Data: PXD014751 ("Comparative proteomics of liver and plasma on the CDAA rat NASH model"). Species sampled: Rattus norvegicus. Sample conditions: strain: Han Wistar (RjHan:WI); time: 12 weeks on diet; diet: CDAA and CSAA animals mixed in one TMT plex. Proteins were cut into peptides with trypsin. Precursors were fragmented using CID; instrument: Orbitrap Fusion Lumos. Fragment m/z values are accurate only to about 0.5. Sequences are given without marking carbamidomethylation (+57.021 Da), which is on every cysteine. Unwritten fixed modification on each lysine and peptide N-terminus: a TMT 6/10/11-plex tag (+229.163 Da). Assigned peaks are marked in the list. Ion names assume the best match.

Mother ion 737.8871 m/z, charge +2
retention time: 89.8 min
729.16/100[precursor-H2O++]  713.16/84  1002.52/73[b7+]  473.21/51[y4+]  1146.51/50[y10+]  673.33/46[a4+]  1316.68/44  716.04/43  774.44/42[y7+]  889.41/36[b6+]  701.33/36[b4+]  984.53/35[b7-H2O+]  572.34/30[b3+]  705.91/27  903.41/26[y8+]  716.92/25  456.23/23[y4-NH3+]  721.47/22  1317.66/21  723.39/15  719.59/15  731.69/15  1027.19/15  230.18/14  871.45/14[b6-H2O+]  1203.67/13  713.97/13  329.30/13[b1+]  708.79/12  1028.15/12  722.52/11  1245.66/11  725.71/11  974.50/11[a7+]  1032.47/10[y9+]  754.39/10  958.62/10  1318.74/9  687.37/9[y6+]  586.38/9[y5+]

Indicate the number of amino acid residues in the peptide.
The peptide is 11 residues long.

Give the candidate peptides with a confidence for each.
VNEESTIPNSR
Match probability: 99%

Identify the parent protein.
Polymeric immunoglobulin receptor (Pigr, P15083), residues 345 to 355.

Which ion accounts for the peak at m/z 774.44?
What appears at m/z 774.44 is y7+, namely the last 7 residues (STIPNSR), charge 1+.